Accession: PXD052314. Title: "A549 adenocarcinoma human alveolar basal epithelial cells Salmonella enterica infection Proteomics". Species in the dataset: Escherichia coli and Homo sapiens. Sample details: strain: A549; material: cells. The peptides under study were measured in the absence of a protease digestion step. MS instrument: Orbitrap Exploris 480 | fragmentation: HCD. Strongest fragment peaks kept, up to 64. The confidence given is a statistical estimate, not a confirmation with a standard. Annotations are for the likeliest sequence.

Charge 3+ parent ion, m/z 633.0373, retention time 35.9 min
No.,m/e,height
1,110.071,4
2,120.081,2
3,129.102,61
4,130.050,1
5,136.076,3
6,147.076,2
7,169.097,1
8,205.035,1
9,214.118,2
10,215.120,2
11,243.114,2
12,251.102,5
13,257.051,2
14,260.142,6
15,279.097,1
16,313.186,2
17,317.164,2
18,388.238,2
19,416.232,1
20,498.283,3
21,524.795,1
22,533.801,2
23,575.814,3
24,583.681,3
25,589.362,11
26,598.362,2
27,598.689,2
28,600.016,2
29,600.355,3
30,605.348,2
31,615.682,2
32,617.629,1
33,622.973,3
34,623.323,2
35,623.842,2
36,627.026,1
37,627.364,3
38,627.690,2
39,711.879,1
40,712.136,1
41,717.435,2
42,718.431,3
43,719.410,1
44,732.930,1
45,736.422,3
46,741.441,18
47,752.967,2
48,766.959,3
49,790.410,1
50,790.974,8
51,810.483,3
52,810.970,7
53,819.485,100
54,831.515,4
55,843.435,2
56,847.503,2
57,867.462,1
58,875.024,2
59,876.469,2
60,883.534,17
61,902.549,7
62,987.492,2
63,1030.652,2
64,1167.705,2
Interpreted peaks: 605.35 y5 | 718.43 y6 | 831.52 y7 | 902.55 y8 | 1030.65 y9 | 1167.71 y10 | 741.44 y13^2+ | 790.97 y14^2+ | 819.49 y15^2+ | 883.53 y16^2+ | 589.36 y16^3+ | 260.14 b2 | 317.16 b3 | 416.23 b4 | 867.46 b8 | 498.28 b9^2+ | 533.80 b10^2+ | 732.93 y13-NH3^2+ | 810.48 y15-H2O^2+ | 810.97 y15-NH3^2+ | 875.02 y16-NH3^2+ | 243.11 b2-NH3 | 524.80 b10-H2O^2+ | 388.24 a4 | 627.36 parent-NH3^3+ | 214.12 int GVG | 110.07 immonium H
Peptide matches:
#1 MKGVGTRHKALIRIMVS (prob. 99%)
Calculated monoisotopic mass: 1896.0914 Da; Precursor mass error: -0.7 ppm; Share of listed intensity explained: 62%; Bond coverage: 10 of 16; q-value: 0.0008; From protein: Annexin A1 (ANXA1, P04083); Protein's organism: Homo sapiens